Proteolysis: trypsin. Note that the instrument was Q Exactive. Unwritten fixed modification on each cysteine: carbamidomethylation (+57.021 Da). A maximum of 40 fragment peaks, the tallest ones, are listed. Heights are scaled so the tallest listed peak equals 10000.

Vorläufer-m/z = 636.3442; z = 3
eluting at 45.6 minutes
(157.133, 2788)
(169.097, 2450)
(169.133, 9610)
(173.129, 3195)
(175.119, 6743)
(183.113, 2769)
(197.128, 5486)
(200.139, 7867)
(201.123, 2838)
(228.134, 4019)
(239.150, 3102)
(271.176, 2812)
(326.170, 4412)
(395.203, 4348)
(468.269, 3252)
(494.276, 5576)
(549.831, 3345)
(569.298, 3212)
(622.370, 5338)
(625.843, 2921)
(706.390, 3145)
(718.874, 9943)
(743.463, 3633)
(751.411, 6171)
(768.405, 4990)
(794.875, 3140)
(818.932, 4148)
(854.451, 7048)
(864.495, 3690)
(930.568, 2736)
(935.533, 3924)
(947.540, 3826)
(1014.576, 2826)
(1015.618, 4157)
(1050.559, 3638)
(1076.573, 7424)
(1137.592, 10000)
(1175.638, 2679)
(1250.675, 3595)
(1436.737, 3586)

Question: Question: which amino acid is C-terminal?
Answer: R, that is, arginine.

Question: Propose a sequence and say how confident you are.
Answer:
* AKATVGEISDALEKVYGR: near certain

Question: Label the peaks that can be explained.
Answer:
1137.592,y10+
718.874,y13++
200.139,b2+
854.451,y16++
175.119,y1+
751.411,y6+
494.276,y4+
622.370,y5+
768.405,y14++
395.203,y3+
818.932,y15++
935.533,y8+
864.495,y7+
1050.559,y9+
1250.675,y11+
1436.737,y13+
468.269,y8++
569.298,y10++
173.129,internal TV-CO
625.843,y11++
201.123,internal TV
271.176,b3+
183.113,b2-NH3+

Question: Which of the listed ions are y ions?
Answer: y1, y3, y4, y5, y6, y7, y8, y9, y10, y11, y13, y14, y15 and y16.